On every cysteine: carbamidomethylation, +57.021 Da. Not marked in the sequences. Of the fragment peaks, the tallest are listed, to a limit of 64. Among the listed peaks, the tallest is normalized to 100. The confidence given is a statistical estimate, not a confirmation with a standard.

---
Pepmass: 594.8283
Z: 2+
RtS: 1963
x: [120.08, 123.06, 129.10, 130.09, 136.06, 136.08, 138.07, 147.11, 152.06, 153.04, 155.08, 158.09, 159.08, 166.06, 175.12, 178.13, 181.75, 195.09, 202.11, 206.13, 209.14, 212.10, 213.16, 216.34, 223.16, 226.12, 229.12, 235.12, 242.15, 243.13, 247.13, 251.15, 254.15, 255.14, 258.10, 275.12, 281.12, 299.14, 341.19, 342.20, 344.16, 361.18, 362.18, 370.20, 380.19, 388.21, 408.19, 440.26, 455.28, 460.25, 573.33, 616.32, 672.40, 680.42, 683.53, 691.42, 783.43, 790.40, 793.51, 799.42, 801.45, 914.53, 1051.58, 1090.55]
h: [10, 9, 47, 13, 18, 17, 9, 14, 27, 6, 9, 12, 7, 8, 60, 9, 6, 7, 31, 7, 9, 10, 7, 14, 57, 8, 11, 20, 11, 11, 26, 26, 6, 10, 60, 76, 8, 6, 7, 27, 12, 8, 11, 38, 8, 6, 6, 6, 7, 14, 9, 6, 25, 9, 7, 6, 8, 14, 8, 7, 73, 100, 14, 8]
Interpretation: HHIEVLVGER (prob. 0.99)
Chemical formula: C52H85N17O15; Precursor error: +0.8 ppm; Bonds covered: 8 of 9; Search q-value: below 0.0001; Taxon: Proteus mirabilis
Peak identities:
158.09: y1-17
175.12: y1
213.16: internal VL
223.16: internal HI-28
229.12: internal EV
243.13: internal IE
247.13: a2
251.15: internal HI
275.12: b2
342.20: internal IEV
344.16: y3-17
361.18: y3
370.20: b3-18
388.21: b3
455.28: internal IEVL
460.25: y4
573.33: y5
616.32: b5
672.40: y6
783.43: y7-18
801.45: y7
914.53: y8
1051.58: y9

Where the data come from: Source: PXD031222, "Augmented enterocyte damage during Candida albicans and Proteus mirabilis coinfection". The study's record names Candida albicans and Proteus mirabilis HI4320. Digest: trypsin. Instrument | Q Exactive HF.